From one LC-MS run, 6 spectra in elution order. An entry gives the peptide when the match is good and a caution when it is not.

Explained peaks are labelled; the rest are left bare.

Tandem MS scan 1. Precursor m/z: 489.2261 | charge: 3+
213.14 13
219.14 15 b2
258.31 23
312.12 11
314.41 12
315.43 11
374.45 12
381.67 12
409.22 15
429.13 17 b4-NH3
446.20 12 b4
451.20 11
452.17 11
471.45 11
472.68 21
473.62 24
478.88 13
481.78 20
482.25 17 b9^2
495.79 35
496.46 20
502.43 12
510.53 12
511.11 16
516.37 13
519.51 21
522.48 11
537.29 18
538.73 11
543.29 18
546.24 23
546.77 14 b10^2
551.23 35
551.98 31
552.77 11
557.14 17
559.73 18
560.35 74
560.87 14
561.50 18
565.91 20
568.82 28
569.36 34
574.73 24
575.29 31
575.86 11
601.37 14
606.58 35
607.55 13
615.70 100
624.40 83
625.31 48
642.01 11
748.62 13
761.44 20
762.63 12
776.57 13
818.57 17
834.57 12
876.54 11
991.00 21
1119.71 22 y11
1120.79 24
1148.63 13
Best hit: SMQVSVSLMESGNP
Confidence: 0.30
Alternatives: something else, 0.70

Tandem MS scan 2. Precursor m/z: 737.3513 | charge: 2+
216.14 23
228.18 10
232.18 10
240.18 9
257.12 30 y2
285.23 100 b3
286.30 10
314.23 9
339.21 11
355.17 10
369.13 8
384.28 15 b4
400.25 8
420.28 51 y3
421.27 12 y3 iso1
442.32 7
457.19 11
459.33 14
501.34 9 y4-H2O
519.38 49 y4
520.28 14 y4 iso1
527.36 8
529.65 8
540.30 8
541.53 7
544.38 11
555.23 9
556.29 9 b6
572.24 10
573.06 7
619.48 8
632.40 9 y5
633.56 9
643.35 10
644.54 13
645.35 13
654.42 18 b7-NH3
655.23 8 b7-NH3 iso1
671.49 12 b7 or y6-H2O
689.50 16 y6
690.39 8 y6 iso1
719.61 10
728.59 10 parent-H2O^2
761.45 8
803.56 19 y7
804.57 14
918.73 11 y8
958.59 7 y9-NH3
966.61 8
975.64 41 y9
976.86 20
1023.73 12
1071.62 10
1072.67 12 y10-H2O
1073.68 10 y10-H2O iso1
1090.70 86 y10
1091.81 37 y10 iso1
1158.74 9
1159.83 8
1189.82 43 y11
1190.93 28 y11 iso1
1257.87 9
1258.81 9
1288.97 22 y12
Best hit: GQVVDGDNGIVYTH
Confidence: 0.99
Error: -1.0 ppm

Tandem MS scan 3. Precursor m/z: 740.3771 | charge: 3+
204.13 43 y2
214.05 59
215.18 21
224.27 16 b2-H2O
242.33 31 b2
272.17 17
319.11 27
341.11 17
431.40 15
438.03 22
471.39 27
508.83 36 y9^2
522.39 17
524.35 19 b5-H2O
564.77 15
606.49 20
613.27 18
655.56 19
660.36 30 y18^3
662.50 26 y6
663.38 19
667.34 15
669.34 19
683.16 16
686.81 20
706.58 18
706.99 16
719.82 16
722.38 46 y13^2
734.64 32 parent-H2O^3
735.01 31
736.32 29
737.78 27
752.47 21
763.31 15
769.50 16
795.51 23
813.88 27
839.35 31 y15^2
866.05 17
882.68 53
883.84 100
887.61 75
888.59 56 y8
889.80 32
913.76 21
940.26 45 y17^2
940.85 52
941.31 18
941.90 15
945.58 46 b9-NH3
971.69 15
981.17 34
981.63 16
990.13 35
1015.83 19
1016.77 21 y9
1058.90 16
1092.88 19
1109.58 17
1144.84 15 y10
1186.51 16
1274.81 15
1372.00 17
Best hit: QLVNSSFADLQKPQ[Deamidated]TELDGK
Confidence: 0.60
Alternatives: QLVNSSFADLQ[Deamidated]KPQTELDGK, 0.25; something else, 0.15
The fragments leave the site open.

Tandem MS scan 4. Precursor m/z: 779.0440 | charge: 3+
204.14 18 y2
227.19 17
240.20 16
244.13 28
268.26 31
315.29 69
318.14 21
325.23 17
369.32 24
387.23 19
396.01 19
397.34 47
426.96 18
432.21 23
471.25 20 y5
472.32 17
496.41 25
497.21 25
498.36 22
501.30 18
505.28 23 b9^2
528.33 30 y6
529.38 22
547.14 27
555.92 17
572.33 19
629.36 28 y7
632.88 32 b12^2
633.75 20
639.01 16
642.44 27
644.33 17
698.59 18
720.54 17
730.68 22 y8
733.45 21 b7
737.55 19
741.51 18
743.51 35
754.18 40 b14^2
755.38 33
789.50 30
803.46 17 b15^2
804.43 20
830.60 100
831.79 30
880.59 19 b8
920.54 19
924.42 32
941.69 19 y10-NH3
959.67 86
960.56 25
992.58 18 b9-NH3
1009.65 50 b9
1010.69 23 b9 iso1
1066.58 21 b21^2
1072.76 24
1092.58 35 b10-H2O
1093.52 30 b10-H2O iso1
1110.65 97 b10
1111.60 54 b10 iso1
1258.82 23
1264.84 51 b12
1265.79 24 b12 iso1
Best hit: TPGHPENFETPGIEVTTGPLGQG
Confidence: 0.99
Error: -1.1 ppm

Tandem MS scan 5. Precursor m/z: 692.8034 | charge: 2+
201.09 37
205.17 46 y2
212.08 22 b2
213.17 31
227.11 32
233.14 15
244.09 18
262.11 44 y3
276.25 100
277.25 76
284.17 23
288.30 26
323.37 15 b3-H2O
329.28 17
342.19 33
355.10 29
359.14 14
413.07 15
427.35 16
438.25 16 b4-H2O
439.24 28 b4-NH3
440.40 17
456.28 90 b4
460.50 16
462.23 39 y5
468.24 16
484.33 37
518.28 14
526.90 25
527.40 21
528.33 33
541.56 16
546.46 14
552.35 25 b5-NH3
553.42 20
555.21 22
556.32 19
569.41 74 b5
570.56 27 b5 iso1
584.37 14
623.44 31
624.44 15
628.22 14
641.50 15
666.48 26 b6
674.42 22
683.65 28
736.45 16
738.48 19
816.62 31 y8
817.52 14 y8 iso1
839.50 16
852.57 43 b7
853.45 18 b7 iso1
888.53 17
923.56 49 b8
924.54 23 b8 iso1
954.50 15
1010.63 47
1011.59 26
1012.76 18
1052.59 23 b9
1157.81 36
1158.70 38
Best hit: NPEDIPWAEAGAD
Confidence: 0.99
Error: -1.5 ppm

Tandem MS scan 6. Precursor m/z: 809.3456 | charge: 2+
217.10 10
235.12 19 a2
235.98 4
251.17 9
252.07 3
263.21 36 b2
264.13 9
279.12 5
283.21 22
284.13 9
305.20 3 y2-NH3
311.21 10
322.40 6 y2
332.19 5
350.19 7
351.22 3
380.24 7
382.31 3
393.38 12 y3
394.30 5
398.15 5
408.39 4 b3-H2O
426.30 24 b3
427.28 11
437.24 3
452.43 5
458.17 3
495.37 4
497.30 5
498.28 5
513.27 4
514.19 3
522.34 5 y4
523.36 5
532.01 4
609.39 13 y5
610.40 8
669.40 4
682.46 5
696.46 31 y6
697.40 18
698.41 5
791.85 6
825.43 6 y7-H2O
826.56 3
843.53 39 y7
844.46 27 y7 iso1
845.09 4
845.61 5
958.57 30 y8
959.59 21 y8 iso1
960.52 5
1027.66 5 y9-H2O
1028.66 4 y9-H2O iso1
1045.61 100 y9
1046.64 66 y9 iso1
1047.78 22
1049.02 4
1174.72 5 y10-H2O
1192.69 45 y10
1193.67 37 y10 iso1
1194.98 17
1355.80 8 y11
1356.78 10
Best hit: FDYFSDFSSEAFR
Confidence: 0.99
Error: -1.0 ppm

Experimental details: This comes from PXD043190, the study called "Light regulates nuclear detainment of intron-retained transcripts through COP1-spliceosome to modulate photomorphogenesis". Biological source: Arabidopsis thaliana. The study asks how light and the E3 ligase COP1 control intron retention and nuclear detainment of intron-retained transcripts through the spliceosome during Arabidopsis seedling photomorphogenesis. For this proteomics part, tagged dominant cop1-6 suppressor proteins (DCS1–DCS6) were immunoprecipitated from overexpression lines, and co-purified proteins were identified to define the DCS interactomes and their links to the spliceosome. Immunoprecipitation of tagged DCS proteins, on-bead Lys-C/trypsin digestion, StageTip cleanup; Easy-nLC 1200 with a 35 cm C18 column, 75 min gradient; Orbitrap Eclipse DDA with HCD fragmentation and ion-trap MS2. Recorded for this sample: genotype: DCS4 overexpression (Flag tag); treatment: immunoprecipitation bait DCS4 (Flag tag). Protease used: trypsin. Fragmented using HCD. Fragment masses are of low resolution, good to about 0.5 m/z.